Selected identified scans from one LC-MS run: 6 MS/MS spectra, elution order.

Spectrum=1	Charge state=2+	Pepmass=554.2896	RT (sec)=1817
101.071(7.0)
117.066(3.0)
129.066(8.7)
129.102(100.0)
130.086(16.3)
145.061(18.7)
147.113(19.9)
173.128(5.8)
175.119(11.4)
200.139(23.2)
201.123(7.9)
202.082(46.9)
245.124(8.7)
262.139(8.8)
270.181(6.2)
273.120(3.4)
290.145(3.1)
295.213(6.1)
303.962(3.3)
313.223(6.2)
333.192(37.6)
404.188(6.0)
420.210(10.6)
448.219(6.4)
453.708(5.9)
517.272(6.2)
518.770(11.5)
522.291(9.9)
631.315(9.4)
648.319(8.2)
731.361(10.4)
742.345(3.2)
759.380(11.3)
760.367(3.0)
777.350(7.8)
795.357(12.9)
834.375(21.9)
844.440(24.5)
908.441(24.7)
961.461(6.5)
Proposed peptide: AKLM(ox)EVSADK (99%)
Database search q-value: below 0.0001
Explained peaks:
129.10  y1-H2O
908.44  y8
844.44  y8-CH4SO
200.14  b2
147.11  y1
130.09  y1-NH3
795.36  y7
518.77  y9 2+
420.21  y4
731.36  y7-CH4SO
522.29  parent-CH4SO 2+
262.14  y2
648.32  y6
777.35  y7-H2O
961.46  b9
313.22  b3
295.21  b3-H2O

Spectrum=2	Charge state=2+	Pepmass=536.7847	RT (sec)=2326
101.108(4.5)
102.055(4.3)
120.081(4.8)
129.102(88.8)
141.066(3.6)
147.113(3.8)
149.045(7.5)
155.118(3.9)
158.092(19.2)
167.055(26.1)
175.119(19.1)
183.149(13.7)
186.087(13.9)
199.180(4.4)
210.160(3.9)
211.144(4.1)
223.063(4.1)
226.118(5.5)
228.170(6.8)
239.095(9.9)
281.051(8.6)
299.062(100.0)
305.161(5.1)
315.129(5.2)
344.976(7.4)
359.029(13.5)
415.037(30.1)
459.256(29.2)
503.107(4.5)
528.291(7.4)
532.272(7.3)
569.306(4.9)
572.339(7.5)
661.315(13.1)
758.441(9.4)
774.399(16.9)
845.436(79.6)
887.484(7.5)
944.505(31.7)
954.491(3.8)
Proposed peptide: NAESVLPQSK (90%)
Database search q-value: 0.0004
Explained peaks:
129.10  y1-H2O
459.26  y4
158.09  a2
186.09  b2
758.44  y7
887.48  y8
572.34  y5
315.13  b3
101.11  immonium K
102.06  immonium E
147.11  y1
Another precursor seems to contribute: KVALEEVER (2+), giving y1 175.12, b2 228.17, y4 532.27, y5 661.32, y6 774.40, y7 845.44, y8 944.51

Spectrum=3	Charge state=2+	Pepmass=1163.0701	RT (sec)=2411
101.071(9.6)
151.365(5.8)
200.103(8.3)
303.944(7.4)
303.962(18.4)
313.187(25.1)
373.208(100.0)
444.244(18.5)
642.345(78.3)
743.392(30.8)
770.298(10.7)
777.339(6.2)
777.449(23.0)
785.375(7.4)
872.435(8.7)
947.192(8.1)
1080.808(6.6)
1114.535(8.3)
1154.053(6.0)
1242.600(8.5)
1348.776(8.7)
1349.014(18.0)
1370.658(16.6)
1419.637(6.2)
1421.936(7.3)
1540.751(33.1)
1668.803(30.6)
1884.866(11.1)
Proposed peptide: IAQQSEGAGLQQNQETPTAPEK (99%)
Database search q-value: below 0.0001
Explained peaks:
373.21  y3
642.35  y6
1540.75  y14
743.39  y7
1668.80  y16
313.19  b3
444.24  y4
1370.66  y12
101.07  immonium Q
872.44  y8
1242.60  y11
200.10  int(AQ)
1114.54  y10
785.38  b8
1154.05  parent-H2O 2+

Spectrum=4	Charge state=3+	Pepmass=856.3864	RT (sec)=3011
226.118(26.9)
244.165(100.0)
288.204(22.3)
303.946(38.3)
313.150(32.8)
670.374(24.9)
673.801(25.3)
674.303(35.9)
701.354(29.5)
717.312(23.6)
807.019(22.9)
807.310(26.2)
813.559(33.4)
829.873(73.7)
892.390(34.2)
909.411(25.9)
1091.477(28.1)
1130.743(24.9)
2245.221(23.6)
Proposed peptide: AGPGTTYNFPQSPSANEM(ox)TNNQPK (90%)
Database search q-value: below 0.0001
Explained peaks:
244.17  y2
829.87  y15 2+
674.30  y12 2+ 13C
892.39  b9-NH3
313.15  int(PQS)
701.35  y6
1091.48  y9
226.12  b3
909.41  b9
673.80  y12 2+
717.31  y13 2+

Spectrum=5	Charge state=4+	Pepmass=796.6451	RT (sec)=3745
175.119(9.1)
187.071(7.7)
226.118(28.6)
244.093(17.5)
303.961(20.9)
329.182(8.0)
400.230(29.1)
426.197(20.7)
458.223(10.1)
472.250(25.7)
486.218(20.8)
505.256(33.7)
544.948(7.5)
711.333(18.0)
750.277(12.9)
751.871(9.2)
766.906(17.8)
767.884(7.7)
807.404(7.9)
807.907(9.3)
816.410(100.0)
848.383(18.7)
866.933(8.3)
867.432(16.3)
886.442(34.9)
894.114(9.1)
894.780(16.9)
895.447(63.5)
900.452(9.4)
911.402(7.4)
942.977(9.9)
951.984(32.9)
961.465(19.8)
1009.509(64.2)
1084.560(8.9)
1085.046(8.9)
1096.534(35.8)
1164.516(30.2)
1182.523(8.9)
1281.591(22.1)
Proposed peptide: GEGLEPQAESPSVLGTPISTHSPPSQQPEAR (99%)
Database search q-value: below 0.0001
Explained peaks:
816.41  y15 2+
1009.51  y9
895.45  y17 2+
1096.53  y10
886.44  y17-H2O 2+
505.26  y9 2+
951.98  y18 2+
1164.52  b12-H2O
226.12  int(PQ)
472.25  y4
1281.59  b13
486.22  b5
426.20  int(EPQA)
711.33  b7
244.09  b3
867.43  y16 2+ 13C
458.22  a5
942.98  y18-H2O 2+
807.91  y15-H2O 2+ 13C
175.12  y1
1085.05  y21-NH3 2+
1084.56  y21-H2O 2+
1182.52  b12
866.93  y16 2+
807.40  y15-H2O 2+
187.07  b2
767.88  y14 2+
911.40  b9

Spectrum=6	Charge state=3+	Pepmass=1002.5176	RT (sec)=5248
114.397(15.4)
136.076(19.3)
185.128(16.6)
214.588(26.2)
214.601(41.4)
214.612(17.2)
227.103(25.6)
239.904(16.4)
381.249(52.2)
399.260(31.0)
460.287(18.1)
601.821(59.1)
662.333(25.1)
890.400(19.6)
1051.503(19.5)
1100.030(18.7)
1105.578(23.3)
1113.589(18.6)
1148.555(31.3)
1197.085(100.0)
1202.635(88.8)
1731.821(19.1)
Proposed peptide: ALLTITPPPPC(cam)LPEESSPSQETLSTALR (90%)
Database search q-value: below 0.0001
Explained peaks:
1197.09  y22 2+
1202.64  y11
601.82  y11 2+
381.25  b4-H2O
1148.56  y21 2+
399.26  b4
227.10  int(PE)
662.33  int(PPPPC(cam)L)
1105.58  y10
1051.50  y19 2+
1731.82  y16
1100.03  y20 2+
460.29  y4
185.13  b2

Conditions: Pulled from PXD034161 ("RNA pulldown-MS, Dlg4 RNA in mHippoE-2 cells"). The sample was prepared from Mus musculus. Recorded for this sample: strain: mHippoE-2; material: hippocampal cell line lysate; extract: RNA pulldown, streptavidin-agarose, biotin elution. Digestion: trypsin. Measured on Q Exactive HF.